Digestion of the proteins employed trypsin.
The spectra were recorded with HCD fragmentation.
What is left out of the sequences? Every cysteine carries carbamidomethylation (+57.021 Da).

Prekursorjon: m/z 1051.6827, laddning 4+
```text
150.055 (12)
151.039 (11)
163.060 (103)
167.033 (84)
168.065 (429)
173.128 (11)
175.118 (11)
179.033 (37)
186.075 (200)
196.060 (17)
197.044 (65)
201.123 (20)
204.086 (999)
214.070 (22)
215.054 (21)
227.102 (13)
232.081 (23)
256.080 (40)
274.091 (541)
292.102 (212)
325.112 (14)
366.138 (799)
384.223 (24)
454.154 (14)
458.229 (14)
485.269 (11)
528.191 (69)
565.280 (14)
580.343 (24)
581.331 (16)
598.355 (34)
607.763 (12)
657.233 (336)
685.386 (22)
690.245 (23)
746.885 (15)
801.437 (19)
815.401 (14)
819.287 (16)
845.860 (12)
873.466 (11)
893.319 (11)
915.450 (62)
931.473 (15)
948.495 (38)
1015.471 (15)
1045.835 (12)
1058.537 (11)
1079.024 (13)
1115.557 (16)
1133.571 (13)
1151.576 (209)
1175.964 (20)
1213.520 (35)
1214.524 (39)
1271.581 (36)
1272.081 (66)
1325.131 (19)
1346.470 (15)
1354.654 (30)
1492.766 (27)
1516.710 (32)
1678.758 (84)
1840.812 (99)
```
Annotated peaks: nothing assigned
Top candidate: none found
Observed mass: 4202.702 Da